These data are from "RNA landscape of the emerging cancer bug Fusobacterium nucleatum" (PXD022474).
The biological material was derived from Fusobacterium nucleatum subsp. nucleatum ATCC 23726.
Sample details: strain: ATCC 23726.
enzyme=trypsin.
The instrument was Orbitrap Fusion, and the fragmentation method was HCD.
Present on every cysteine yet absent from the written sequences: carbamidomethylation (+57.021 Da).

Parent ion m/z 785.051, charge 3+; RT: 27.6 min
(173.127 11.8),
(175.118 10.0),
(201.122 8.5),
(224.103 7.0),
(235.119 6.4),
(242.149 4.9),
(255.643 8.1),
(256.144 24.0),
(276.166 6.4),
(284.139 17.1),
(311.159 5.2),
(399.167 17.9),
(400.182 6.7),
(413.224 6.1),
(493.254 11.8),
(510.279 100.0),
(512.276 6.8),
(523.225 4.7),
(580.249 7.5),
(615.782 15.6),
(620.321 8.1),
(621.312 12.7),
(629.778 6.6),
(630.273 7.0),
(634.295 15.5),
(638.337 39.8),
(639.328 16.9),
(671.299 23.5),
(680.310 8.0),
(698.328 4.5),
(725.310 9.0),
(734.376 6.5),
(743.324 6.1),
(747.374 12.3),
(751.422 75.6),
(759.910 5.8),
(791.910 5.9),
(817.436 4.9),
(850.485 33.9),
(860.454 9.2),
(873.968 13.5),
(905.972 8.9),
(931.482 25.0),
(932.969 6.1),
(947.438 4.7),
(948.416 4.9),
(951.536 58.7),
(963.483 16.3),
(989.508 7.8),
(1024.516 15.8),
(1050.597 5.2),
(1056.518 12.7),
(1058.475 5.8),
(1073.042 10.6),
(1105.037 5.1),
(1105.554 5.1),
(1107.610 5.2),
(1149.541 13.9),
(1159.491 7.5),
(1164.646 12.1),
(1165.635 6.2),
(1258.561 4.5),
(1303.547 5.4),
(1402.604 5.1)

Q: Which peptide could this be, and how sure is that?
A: GSPWDLDRM[Oxidation]DGGVTVLQPHTR
Match confidence: 99%

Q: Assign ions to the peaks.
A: 173.127 (internal-VT-28), 175.118 (y1), 201.122 (internal-VT), 224.103 (b3-18), 235.119 (internal-PH), 242.149 (internal-LQ), 255.643 (y4^2+), 256.144 (internal-PW-28), 276.166 (y2), 284.139 (internal-PW), 311.159 (y5-17^2+), 399.167 (internal-PWD), 413.224 (y3), 493.254 (y4-17), 510.279 (y4), 620.321 (y5-18), 621.312 (y5-17), 638.337 (y5), 743.324 (b14-18^2+), 751.422 (y6), 759.910 (y14-64^2+), 791.910 (y14^2+), 850.485 (y7), 873.968 (y16-64^2+), 905.972 (y16^2+), 931.482 (y17-64^2+), 951.536 (y8), 963.483 (y17^2+), 1024.516 (y18-64^2+), 1050.597 (y9), 1056.518 (y18^2+), 1073.042 (y19-64^2+), 1105.037 (y19^2+), 1107.610 (y10), 1164.646 (y11), 1303.547 (b12), 1402.604 (b13)

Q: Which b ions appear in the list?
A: b12 and b13.

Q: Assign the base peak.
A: At m/z 510.279 the ion is y4, which denotes the last 4 residues (PHTR), charge 1+.

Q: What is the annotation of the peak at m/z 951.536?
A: The signal at m/z 951.536 is annotated y8: the last 8 residues (TVLQPHTR), charge 1+.